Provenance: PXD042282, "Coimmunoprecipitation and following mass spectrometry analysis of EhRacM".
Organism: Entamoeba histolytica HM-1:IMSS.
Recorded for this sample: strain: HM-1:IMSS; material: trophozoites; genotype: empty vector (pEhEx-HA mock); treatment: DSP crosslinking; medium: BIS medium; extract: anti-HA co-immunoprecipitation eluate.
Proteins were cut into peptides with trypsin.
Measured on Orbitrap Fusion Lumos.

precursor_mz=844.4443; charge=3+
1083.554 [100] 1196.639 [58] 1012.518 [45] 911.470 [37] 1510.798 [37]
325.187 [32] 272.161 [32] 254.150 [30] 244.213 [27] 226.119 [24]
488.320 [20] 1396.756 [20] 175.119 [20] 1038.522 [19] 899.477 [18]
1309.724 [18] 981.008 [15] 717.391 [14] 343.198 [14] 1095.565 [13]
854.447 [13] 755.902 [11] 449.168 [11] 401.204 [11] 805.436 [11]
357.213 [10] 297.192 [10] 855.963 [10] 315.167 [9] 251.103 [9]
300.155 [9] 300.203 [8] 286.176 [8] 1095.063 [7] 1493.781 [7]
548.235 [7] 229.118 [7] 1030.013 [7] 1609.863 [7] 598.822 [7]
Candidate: VATALDYSTVNSLIATGHNDSIIR 0.99
Modified residues: none; Share of listed intensity explained: 89%; Bonds covered: 18 of 23; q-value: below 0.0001; Protein: Ribosome biogenesis protein WDR12 homolog (EHI_118030, C4LYY7); Residues: 290-313; Precursor neutral mass: 2530.311 Da; Order not fixed by the main ion series: V1-T3, N19-D20, S21-I23
Fragment matches: y(10) (1083.554), y(11) (1196.639), y(9) (1012.518), y(8) (911.470), y(14) (1510.798), b(4)-H2O (325.187), b(3) (272.161), b(3)-H2O (254.150), y(4) (488.320), y(13) (1396.756), y(1) (175.119), y(19) 2+ (1038.522), y(17) 2+ (899.477), y(12) (1309.724), y(18) 2+ (981.008), y(6) (717.391), b(4) (343.198), y(20) 2+ 13C (1095.565), y(7) (854.447), y(14) 2+ (755.902), int. TALD (401.204), y(15) 2+ (805.436), int. ATAL (357.213), y(16) 2+ (855.963), int. TVN (315.167), int. YS (251.103), int. ALD (300.155), int. TAL (286.176), y(20) 2+ (1095.063), y(14)-NH3 (1493.781), int. LD (229.118), y(19)-NH3 2+ (1030.013), y(15) (1609.863), y(11) 2+ (598.822)